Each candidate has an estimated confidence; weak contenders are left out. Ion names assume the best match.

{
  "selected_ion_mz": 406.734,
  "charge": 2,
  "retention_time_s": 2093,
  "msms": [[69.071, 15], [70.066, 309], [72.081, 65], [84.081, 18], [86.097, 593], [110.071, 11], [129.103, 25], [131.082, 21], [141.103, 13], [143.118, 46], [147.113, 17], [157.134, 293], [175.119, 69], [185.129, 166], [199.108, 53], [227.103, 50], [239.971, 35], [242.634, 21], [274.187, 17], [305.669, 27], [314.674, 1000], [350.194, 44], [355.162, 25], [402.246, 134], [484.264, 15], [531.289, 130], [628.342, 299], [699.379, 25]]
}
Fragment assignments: y1 +R at 175.119 | y2 +V at 274.187 | y3 +Q at 402.246 | y4 +E at 531.289 | y5 +P at 628.342 | y5++ at 314.674 | y6 +A at 699.379 | y6++ at 350.194 | b2 +IA at 185.129 | y5-H2O++ at 305.669 | a2 at 157.134 | int(PE-CO) at 199.108 | int(PE) at 227.103 | int(PEQ) at 355.162 | imm(P) at 70.066 | imm(V) at 72.081 | imm(L/I) at 86.097
Sequence: IAPEQVR
Confidence: confident, 99%
Mods: none
Formula: C35H61N11O11
Matched intensity: 93%
Bond coverage: 6 of 6
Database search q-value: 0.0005
From protein: Thiosulfate sulfurtransferase GlpE (glpE, Q9I5U8)
Protein positions: 8-14
Taxon: Pseudomonas aeruginosa

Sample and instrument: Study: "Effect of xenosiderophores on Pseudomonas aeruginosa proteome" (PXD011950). Species sampled: Pseudomonas aeruginosa PAO1. The study asks how Pseudomonas aeruginosa changes its proteome when it senses siderophores made by other microbes (xenosiderophores). PAO1 was grown under iron starvation with or without different xenosiderophores, and cell lysates were analysed by shotgun proteomics in biological triplicates. The sample: strain: PAO1; material: cell lysate; medium: iron-starvation medium. The protease here was trypsin. What were the spectra measured on? Q Exactive.